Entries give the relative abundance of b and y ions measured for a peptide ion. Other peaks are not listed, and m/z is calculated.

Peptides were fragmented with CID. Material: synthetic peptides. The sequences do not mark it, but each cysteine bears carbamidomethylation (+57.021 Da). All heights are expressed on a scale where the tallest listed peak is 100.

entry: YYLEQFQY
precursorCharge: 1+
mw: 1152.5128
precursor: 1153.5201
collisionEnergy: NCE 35
masses: [327.134, 440.218, 457.208, 569.261, 585.267, 697.319, 714.309, 827.393, 844.388, 972.446, 990.457]
heights: [2.0, 8.0, 3.0, 12.0, 33.0, 39.0, 8.0, 33.0, 84.0, 100.0, 3.0]
ion: ["b(2)+", "b(3)+", "y(3)+", "b(4)+", "y(4)+", "b(5)+", "y(5)+", "y(6)+", "b(6)+", "b(7)+", "y(7)+"]

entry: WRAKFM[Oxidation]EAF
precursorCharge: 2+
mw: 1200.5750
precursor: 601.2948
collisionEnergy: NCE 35
masses: [237.123, 343.188, 345.198, 366.166, 394.686, 414.225, 418.715, 483.237, 508.255, 513.201, 518.755, 542.320, 660.270, 689.388, 788.365, 836.424, 859.402, 965.466, 1036.503]
heights: [3.0, 16.0, 1.0, 2.0, 2.0, 7.0, 5.0, 13.0, 1.0, 3.0, 100.0, 20.0, 3.0, 10.0, 2.0, 11.0, 7.0, 3.0, 2.0]
ion: ["y(2)+", "b(2)+", "b(5)++", "y(3)+", "y(6)++", "b(3)+", "b(6)++", "b(7)++", "y(8)++", "y(4)+", "b(8)++", "b(4)+", "y(5)+", "b(5)+", "y(6)+", "b(6)+", "y(7)+", "b(7)+", "b(8)+"]

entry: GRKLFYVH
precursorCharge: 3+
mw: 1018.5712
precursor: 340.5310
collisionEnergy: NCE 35
masses: [156.077, 171.616, 209.608, 214.130, 228.158, 255.145, 283.142, 301.692, 342.225, 383.224, 403.732, 418.208, 432.758, 455.309, 565.277, 602.377, 678.361]
heights: [94.1, 3.9, 3.9, 100.0, 64.7, 25.5, 54.9, 21.6, 3.9, 15.7, 5.9, 100.0, 68.6, 23.5, 62.7, 9.8, 3.9]
ion: ["y(1)+", "b(3)++", "y(3)++", "b(2)+", "b(4)++", "y(2)+", "y(4)++", "b(5)++", "b(3)+", "b(6)++", "y(6)++", "y(3)+", "b(7)++", "b(4)+", "y(4)+", "b(5)+", "y(5)+"]

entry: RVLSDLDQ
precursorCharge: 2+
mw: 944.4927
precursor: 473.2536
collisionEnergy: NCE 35
masses: [147.076, 228.650, 256.177, 262.103, 342.706, 369.261, 375.187, 400.219, 456.293, 490.214, 571.320, 577.246, 684.404, 690.330, 799.431]
heights: [23.0, 2.0, 5.0, 41.0, 4.0, 27.0, 7.0, 22.0, 36.0, 6.0, 15.0, 14.0, 68.0, 5.0, 100.0]
ion: ["y(1)+", "b(4)++", "b(2)+", "y(2)+", "b(6)++", "b(3)+", "y(3)+", "b(7)++", "b(4)+", "y(4)+", "b(5)+", "y(5)+", "b(6)+", "y(6)+", "b(7)+"]

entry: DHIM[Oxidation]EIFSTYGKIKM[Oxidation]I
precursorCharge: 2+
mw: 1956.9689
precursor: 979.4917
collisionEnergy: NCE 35
masses: [279.137, 366.177, 407.232, 485.276, 495.223, 513.213, 520.316, 528.792, 545.747, 627.279, 642.255, 648.411, 655.790, 658.868, 705.433, 719.837, 723.389, 755.339, 776.379, 796.907, 840.427, 853.449, 868.496, 902.408, 913.944, 921.978, 989.440, 1056.576, 1090.487, 1203.644, 1253.551, 1310.572, 1316.728, 1438.667, 1445.771, 1551.751, 1592.806, 1679.846, 1705.890]
heights: [1.4, 8.1, 8.1, 2.7, 4.1, 8.1, 9.5, 2.7, 4.1, 4.1, 17.6, 6.8, 4.1, 5.4, 20.3, 6.8, 2.7, 27.0, 28.4, 6.8, 52.7, 14.9, 14.9, 24.3, 67.6, 100.0, 4.1, 25.7, 12.2, 31.1, 6.8, 12.2, 9.5, 12.2, 9.5, 12.2, 9.5, 4.1, 5.4]
ion: ["y(2)+", "b(3)+", "y(3)+", "y(8)++", "b(8)++", "b(4)+", "y(4)+", "y(9)++", "b(9)++", "b(10)++", "b(5)+", "y(5)+", "b(11)++", "y(11)++", "y(6)+", "b(12)++", "y(12)++", "b(6)+", "b(13)++", "y(13)++", "b(14)++", "y(14)++", "y(7)+", "b(7)+", "b(15)++", "y(15)++", "b(8)+", "y(9)+", "b(9)+", "y(10)+", "b(10)+", "b(11)+", "y(11)+", "b(12)+", "y(12)+", "b(13)+", "y(13)+", "b(14)+", "y(14)+"]

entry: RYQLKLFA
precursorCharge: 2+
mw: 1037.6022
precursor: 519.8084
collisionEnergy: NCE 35
masses: [237.123, 320.172, 345.208, 350.207, 360.226, 401.750, 441.758, 448.230, 475.285, 478.302, 561.314, 591.386, 689.409, 802.493, 882.508]
heights: [45.0, 3.3, 2.2, 8.8, 1.1, 76.9, 2.2, 16.5, 79.1, 9.9, 51.7, 3.3, 100.0, 78.0, 3.3]
ion: ["y(2)+", "b(2)+", "b(5)++", "y(3)+", "y(6)++", "b(6)++", "y(7)++", "b(3)+", "b(7)++", "y(4)+", "b(4)+", "y(5)+", "b(5)+", "b(6)+", "y(7)+"]

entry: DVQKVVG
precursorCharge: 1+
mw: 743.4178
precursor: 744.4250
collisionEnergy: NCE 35
masses: [215.103, 343.161, 402.271, 471.256, 530.330, 570.325, 629.398, 669.393]
heights: [1.0, 19.0, 4.0, 29.0, 5.0, 98.0, 3.0, 100.0]
ion: ["b(2)+", "b(3)+", "y(4)+", "b(4)+", "y(5)+", "b(5)+", "y(6)+", "b(6)+"]

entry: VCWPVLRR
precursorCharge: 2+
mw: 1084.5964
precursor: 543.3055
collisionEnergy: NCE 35
masses: [175.119, 260.106, 272.190, 320.716, 331.220, 413.756, 444.304, 446.186, 456.250, 493.771, 640.425, 642.307, 755.391, 826.505, 911.492]
heights: [45.8, 81.3, 13.6, 49.1, 13.6, 100.0, 18.6, 25.4, 11.9, 57.6, 86.4, 5.1, 8.5, 37.3, 88.1]
ion: ["y(1)+", "b(2)+", "y(4)++", "y(5)++", "y(2)+", "y(6)++", "y(3)+", "b(3)+", "b(7)++", "y(7)++", "y(5)+", "b(5)+", "b(6)+", "y(6)+", "b(7)+"]

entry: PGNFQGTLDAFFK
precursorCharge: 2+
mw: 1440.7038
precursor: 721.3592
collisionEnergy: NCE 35
masses: [269.124, 294.181, 416.193, 441.250, 512.287, 513.766, 544.251, 587.301, 601.273, 627.314, 644.322, 702.321, 740.398, 815.405, 841.445, 898.467, 930.432, 1001.469, 1026.526, 1148.537, 1173.594, 1287.637, 1295.605, 1344.658]
heights: [18.0, 16.0, 13.0, 11.0, 56.0, 19.0, 23.0, 3.0, 2.0, 19.0, 2.0, 3.0, 14.0, 4.0, 15.0, 100.0, 42.0, 9.0, 29.0, 10.0, 18.0, 7.0, 5.0, 8.0]
ion: ["b(3)+", "y(2)+", "b(4)+", "y(3)+", "y(4)+", "y(9)++", "b(5)+", "y(10)++", "b(6)+", "y(5)+", "y(11)++", "b(7)+", "y(6)+", "b(8)+", "y(7)+", "y(8)+", "b(9)+", "b(10)+", "y(9)+", "b(11)+", "y(10)+", "y(11)+", "b(12)+", "y(12)+"]

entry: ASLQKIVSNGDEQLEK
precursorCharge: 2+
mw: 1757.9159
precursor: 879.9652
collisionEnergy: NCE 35
masses: [276.155, 389.239, 400.219, 471.274, 499.785, 510.236, 517.298, 528.314, 621.820, 641.398, 646.341, 680.359, 685.849, 740.466, 742.391, 744.389, 761.368, 800.931, 806.912, 818.389, 827.499, 844.447, 932.432, 941.541, 998.563, 1019.464, 1113.590, 1118.532, 1231.616, 1242.632, 1359.711, 1370.691, 1483.775, 1487.770, 1612.818]
heights: [2.0, 5.0, 8.0, 2.0, 5.0, 2.0, 7.0, 9.0, 1.0, 42.0, 28.0, 13.0, 3.0, 50.0, 6.0, 9.0, 7.0, 15.0, 4.0, 22.0, 11.0, 5.0, 21.0, 6.0, 2.0, 90.0, 20.0, 100.0, 61.0, 8.0, 16.0, 5.0, 8.0, 1.0, 6.0]
ion: ["y(2)+", "y(3)+", "b(4)+", "b(9)++", "b(10)++", "y(9)++", "y(4)+", "b(5)+", "b(12)++", "b(6)+", "y(5)+", "y(12)++", "b(13)++", "b(7)+", "b(14)++", "y(13)++", "y(6)+", "y(14)++", "b(15)++", "y(7)+", "b(8)+", "y(15)++", "y(8)+", "b(9)+", "b(10)+", "y(9)+", "b(11)+", "y(10)+", "y(11)+", "b(12)+", "y(12)+", "b(13)+", "b(14)+", "y(13)+", "b(15)+"]

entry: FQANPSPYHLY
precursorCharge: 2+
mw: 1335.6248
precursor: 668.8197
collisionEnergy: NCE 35
masses: [276.134, 295.165, 347.171, 432.224, 438.716, 461.214, 521.741, 558.267, 578.283, 595.287, 645.299, 692.340, 779.372, 876.425, 905.415, 990.468, 1042.474, 1061.505]
heights: [37.0, 3.0, 15.0, 4.0, 2.0, 31.0, 6.0, 2.0, 29.0, 5.0, 10.0, 27.0, 7.0, 100.0, 2.0, 25.0, 3.0, 56.0]
ion: ["b(2)+", "y(2)+", "b(3)+", "y(3)+", "y(7)++", "b(4)+", "b(9)++", "b(5)+", "b(10)++", "y(4)+", "b(6)+", "y(5)+", "y(6)+", "y(7)+", "b(8)+", "y(8)+", "b(9)+", "y(9)+"]

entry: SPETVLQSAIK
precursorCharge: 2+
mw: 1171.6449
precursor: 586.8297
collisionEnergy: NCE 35
masses: [185.092, 260.197, 314.135, 331.234, 379.742, 415.182, 418.266, 494.787, 514.251, 543.314, 546.325, 627.335, 659.409, 755.393, 758.477, 842.425, 859.525, 913.463, 988.567, 1026.547]
heights: [7.0, 7.0, 12.0, 6.0, 2.0, 13.0, 30.0, 4.0, 23.0, 30.0, 36.0, 14.0, 100.0, 11.0, 36.0, 5.0, 40.0, 7.0, 20.0, 15.0]
ion: ["b(2)+", "y(2)+", "b(3)+", "y(3)+", "y(7)++", "b(4)+", "y(4)+", "y(9)++", "b(5)+", "y(10)++", "y(5)+", "b(6)+", "y(6)+", "b(7)+", "y(7)+", "b(8)+", "y(8)+", "b(9)+", "y(9)+", "b(10)+"]

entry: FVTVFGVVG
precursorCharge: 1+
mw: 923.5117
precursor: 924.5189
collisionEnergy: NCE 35
masses: [478.266, 577.334, 594.329, 651.350, 678.382, 750.419, 849.487]
heights: [5.7, 2.9, 4.3, 8.6, 4.3, 90.0, 100.0]
ion: ["y(5)+", "y(6)+", "b(5)+", "b(6)+", "y(7)+", "b(7)+", "b(8)+"]